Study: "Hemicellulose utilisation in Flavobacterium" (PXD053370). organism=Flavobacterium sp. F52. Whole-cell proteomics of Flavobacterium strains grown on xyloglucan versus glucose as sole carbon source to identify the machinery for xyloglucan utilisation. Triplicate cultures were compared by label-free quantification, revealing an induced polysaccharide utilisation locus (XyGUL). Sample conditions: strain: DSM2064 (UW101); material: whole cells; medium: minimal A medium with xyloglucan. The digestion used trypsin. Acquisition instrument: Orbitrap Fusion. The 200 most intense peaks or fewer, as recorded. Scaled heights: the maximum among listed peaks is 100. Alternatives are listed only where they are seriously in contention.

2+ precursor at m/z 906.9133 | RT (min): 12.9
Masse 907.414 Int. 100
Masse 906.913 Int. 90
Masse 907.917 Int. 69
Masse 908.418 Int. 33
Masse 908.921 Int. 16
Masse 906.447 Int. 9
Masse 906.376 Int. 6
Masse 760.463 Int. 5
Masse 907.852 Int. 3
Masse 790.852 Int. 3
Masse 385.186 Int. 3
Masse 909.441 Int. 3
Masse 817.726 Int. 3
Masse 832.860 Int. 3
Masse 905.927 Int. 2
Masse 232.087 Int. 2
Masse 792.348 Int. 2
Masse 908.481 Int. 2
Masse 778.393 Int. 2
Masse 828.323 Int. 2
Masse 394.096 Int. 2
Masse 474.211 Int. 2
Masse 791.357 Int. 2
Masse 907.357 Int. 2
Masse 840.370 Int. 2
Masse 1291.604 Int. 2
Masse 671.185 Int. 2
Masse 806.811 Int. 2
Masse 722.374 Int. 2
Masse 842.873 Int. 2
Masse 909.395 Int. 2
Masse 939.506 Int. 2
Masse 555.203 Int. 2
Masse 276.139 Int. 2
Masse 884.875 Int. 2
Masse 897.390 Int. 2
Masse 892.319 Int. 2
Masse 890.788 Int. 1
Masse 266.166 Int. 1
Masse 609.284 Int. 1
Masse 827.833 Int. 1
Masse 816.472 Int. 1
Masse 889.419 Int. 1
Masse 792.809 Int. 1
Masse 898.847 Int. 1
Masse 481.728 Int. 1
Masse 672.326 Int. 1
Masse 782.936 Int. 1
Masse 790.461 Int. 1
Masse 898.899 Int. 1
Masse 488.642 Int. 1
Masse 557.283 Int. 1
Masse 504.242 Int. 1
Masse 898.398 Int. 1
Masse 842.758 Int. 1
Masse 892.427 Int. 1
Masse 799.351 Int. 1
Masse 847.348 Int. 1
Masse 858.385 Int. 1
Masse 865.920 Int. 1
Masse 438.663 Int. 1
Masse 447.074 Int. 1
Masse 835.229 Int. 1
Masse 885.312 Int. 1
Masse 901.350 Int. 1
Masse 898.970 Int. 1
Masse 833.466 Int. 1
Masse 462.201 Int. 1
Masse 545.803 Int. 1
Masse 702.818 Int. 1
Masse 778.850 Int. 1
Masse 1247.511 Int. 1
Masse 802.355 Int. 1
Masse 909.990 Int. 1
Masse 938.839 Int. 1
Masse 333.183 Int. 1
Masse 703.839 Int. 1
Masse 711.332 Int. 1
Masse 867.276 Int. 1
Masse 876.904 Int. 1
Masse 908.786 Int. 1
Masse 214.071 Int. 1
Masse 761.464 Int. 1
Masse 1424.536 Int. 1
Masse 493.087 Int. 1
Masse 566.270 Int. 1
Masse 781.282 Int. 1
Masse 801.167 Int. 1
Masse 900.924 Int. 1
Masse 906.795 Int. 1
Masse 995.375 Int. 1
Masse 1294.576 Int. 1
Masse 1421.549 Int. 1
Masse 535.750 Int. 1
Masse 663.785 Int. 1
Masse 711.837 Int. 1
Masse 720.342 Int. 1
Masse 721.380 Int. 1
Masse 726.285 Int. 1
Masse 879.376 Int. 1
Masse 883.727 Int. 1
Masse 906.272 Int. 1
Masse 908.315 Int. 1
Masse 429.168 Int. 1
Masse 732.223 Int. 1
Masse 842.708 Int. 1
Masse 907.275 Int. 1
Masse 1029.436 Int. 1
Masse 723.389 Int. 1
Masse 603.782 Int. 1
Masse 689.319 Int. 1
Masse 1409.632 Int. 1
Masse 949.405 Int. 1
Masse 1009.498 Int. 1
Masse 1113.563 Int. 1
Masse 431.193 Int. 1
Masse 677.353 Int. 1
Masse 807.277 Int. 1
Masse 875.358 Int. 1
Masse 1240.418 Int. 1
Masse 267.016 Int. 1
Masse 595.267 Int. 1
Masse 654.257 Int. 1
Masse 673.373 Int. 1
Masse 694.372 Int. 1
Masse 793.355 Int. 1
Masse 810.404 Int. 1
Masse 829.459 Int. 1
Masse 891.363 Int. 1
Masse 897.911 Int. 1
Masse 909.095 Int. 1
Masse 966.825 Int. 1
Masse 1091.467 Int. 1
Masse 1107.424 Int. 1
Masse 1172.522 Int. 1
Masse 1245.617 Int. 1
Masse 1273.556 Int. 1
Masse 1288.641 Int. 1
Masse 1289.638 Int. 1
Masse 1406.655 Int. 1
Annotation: 333.183 y3 +DAK, 689.319 y6 +QNN, 1091.467 y10, 1291.604 y12 +SI, 842.873 y15^2 +YTE, 609.284 b5, 722.374 b6 +I, 1273.556 y12-H2O, 504.242 b4-H2O, 897.911 precursor-H2O^2, 906.913 precursor^2, 907.414 precursor^2 13C, 907.917 precursor^2 13C2, 908.418 precursor^2 13C3
Proposed peptides:
* KYTESISEGEQNNDAK (90%)
Mods: none
Formula: C74H117N21O32
Monoisotopic mass: 1811.8174 Da
Error: -2.9 ppm
Matched intensity: 65%
Backbone bonds with an ion: 6 of 15
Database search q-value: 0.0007
Order taken from the database: Y2-E4, S7-E10, Q11-N13, D14-K16